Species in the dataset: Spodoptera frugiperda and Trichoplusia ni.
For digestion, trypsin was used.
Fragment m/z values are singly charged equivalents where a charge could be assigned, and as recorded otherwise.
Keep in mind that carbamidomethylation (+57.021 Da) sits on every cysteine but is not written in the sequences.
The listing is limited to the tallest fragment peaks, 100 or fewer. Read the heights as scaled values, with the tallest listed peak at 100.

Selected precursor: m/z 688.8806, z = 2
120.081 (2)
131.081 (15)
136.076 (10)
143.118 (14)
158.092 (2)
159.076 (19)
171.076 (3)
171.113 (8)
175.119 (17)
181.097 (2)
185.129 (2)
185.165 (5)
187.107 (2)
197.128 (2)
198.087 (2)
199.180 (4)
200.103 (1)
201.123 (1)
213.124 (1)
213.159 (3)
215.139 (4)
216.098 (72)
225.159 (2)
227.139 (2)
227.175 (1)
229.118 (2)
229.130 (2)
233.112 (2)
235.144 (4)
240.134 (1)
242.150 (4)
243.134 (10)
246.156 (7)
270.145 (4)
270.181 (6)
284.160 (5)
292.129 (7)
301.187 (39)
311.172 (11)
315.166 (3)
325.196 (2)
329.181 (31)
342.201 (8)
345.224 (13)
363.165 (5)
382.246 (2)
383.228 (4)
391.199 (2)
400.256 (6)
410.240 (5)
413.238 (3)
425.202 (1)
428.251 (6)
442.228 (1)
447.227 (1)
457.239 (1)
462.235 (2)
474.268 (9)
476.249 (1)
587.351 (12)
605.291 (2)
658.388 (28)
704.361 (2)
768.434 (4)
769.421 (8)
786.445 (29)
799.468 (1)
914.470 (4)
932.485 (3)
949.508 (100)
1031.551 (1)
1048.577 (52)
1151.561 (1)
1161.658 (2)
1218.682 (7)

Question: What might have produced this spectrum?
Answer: SAGLVYQALEVAR
Certainty: almost certain
Alternative assignments: n/a

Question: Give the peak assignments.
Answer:
| m/z | ion |
|---|---|
| 949.508 | y8 |
| 216.098 | b3 |
| 1048.577 | y9 |
| 301.187 | a4 |
| 329.181 | b4 |
| 786.445 | y7 |
| 658.388 | y6 |
| 159.076 | b2 |
| 175.119 | y1 |
| 131.081 | a2 |
| 143.118 | int. GL-CO |
| 345.224 | y3 |
| 587.351 | y5 |
| 311.172 | b4-H2O |
| 136.076 | immonium Y |
| 243.134 | int. LE |
| 474.268 | y4 |
| 769.421 | y7-NH3 |
| 342.201 | int. LEV |
| 171.113 | int. GL |
| 292.129 | int. YQ |
| 246.156 | y2 |
| 1218.682 | y11 |
| 400.256 | a5 |
| 428.251 | b5 |
| 270.181 | int. GLV |
| 185.165 | int. LV-CO |
| 363.165 | int. YQA |
| 410.240 | b5-H2O |
| 768.434 | y7-H2O |
| 242.150 | int. AGL |
| 215.139 | int. LE-CO |
| 932.485 | y8-NH3 |
| 213.159 | int. LV |
| 413.238 | int. ALEV |
| 158.092 | y1-NH3 |
| 1161.658 | y10 |
| 185.129 | int. AL |
| 391.199 | int. VYQ |
| 198.087 | b3-H2O |
| 229.118 | int. EV |
| 229.130 | y2-NH3 |
| 462.235 | int. VYQA |
| 1031.551 | y9-NH3 |
| 201.123 | int. EV-CO |
| 457.239 | y4-NH3 |
| 476.249 | int. YQAL |
| 200.103 | int. QA |
| 442.228 | int. QALE |